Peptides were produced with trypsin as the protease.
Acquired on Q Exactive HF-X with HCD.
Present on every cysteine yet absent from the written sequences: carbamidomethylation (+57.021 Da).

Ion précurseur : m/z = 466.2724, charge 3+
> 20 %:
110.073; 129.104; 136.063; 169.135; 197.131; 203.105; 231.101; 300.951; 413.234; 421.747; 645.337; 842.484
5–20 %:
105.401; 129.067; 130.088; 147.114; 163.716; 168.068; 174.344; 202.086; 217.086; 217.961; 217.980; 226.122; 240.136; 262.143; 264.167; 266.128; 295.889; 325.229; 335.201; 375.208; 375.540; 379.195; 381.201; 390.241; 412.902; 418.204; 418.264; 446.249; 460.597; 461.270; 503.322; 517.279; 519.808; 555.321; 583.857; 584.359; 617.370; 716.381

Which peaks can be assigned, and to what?
ion	m/z
y1-H2O	129.104
y1-NH3	130.088
y1	147.114
a2	203.105
b2	231.101
y2	262.143
internal KPV	325.229
y3	390.241
y7-NH3++	413.234
y7++	421.747
p-NH3+++	460.597
y4	503.322
y9++	519.808
b5	555.321
y10++	583.857
y10++ M+1	584.359
y5	617.370
y7	842.484

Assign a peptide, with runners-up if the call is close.
TEKPVPQNLKDK (confidence 99%)

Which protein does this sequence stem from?
CTP synthase (pyrG, A0AAW9JQY5, Carnobacterium maltaromaticum), residues 213 to 224.